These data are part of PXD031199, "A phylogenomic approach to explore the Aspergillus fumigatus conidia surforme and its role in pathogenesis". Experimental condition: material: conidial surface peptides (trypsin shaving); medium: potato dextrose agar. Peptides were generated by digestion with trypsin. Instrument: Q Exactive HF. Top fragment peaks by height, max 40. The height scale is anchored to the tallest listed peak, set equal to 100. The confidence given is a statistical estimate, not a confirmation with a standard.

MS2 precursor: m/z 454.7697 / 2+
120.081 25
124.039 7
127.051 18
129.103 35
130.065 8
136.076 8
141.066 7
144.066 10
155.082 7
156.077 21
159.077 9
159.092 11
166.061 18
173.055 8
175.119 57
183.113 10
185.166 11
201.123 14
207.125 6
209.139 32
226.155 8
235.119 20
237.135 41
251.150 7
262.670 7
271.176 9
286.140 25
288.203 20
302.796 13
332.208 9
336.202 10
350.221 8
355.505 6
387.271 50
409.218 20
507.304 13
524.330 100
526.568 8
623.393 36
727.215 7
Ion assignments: 175.12 (y1) | 288.20 (y2) | 387.27 (y3) | 524.33 (y4) | 262.67 (y4++) | 623.39 (y5) | 173.06 (b2) | 286.14 (b3) | 271.18 (y2-NH3) | 507.30 (y4-NH3) | 209.14 (int(VH-CO)) | 237.14 (int(VH)) | 336.20 (int(VHV)) | 350.22 (int(LVH))
Possible sequences: {"GDLVHVLR": "99%"}
Error: +1.0 ppm
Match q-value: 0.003
Stretches of unproven order: G1-D2